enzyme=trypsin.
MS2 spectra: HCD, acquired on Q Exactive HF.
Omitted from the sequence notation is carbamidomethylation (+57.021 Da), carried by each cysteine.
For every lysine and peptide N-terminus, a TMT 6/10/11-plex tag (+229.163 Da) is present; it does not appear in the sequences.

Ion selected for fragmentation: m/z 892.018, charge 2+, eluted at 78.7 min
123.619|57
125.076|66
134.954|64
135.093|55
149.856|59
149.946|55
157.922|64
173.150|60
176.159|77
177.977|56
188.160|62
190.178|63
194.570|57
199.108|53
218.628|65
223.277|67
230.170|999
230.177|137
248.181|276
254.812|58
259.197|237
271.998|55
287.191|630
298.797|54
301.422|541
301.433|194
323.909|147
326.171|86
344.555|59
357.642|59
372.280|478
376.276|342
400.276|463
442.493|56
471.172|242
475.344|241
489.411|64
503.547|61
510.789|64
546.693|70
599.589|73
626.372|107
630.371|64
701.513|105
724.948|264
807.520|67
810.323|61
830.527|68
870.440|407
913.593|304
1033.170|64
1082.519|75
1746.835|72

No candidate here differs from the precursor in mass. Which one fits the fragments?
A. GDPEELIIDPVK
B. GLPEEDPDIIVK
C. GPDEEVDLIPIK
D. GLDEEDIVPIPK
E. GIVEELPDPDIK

B
Series b and y, matched ions: 5 for A, 9 for B, 2 for C, 3 for D and 3 for E.

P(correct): 0.99
Peak identities:
230.17 intact tag
287.19 b(1)+
372.28 a(2)+
400.28 b(2)+
870.44 b(6)+
376.28 y(1)+
913.59 y(6)+
471.17 int PEED
475.34 y(2)+
259.20 a(1)+
626.37 b(4)+
701.51 y(4)+
326.17 int PDI
1082.52 b(8)+